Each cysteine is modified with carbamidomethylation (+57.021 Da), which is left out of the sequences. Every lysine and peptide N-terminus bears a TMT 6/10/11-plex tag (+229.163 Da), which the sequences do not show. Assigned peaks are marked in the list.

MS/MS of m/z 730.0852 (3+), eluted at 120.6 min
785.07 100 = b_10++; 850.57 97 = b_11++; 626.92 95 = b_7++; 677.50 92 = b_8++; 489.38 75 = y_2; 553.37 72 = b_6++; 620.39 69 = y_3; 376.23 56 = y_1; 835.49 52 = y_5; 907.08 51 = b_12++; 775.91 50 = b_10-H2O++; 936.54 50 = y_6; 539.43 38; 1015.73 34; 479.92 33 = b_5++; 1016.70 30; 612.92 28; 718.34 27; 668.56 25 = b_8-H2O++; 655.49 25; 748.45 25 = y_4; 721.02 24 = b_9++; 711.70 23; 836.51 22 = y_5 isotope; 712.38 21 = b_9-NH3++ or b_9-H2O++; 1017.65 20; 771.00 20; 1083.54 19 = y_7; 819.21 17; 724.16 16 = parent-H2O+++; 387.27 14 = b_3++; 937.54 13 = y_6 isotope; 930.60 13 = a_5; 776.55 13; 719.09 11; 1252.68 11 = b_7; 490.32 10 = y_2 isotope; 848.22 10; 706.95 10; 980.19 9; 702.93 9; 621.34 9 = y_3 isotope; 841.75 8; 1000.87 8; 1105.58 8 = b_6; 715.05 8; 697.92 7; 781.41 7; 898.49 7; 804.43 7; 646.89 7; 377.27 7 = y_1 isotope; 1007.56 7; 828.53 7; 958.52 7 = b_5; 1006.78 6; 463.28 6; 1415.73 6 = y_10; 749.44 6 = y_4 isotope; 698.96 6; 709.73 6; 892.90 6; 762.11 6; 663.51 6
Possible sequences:
- KGEANFFTSQMIK | 0.99
Modified residues: only the fixed ones; Elemental formula: C91[13C]12H165N20[15N]3O26S; Mass error: +0.3 ppm; Intensity explained: 72%; Source protein: Integrator complex subunit 11 (INTS11, Q5TA45); Residues: 115-127; Species: Homo sapiens; Precursor neutral mass: 2187.234 Da; Stretches of unproven order: K1-E3, A4-N5

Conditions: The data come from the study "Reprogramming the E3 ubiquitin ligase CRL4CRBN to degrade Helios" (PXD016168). This sample is of Homo sapiens origin. Sample conditions: run type: fraction series; strain: Jurkat; material: cells; health: T-cell acute lymphoblastic leukemia cell line; time: 4 hours; tmt channels: vehicle (DMSO) x3, ALV1 1 µM, ALV2 1 µM; fraction: 5. Peptides were produced with trypsin as the protease. Recorded with CID fragmentation (instrument: Orbitrap Fusion Lumos). Fragments were measured at unit resolution, so match them within 0.5 m/z.